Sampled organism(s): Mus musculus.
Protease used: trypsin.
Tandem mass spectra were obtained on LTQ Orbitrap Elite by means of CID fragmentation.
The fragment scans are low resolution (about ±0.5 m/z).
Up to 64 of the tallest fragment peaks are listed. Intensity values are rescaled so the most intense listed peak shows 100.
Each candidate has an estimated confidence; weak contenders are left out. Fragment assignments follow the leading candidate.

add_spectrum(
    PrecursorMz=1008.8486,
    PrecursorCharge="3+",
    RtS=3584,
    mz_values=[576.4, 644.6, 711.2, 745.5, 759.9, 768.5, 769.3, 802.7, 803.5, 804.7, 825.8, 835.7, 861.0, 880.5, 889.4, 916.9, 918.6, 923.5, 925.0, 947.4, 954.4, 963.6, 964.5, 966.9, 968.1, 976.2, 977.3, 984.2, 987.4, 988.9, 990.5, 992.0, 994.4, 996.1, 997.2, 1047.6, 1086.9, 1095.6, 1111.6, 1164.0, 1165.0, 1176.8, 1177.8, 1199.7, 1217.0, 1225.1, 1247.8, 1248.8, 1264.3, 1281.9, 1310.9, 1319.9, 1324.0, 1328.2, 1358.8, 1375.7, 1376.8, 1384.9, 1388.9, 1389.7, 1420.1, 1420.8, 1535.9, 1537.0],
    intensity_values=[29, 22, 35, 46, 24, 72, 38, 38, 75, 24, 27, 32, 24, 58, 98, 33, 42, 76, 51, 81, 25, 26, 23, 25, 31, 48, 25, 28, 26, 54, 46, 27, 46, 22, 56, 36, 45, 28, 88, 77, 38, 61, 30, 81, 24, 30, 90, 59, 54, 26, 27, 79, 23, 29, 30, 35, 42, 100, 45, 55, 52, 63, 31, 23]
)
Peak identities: 576.4 -> y5, 759.9 -> b13-H2O(2+), 802.7 -> y14(2+), 803.5 -> y7, 804.7 -> y7+i, 825.8 -> b14(2+), 889.4 -> b15(2+), 916.9 -> y16(2+), 918.6 -> y8, 923.5 -> y24(3+), 925.0 -> b16(2+), 966.9 -> y17(2+), 1047.6 -> y9, 1111.6 -> b19(2+), 1164.0 -> y20(2+), 1176.8 -> y10, 1177.8 -> y10+i, 1225.1 -> b21(2+), 1247.8 -> y11, 1248.8 -> y11+i, 1324.0 -> b23-H2O(2+), 1375.7 -> y12, 1420.1 -> y25(2+)
Proposed peptides:
  K(cm)ALQEAHQQTLDDLQAEEDKVNTLTK: likely, 65%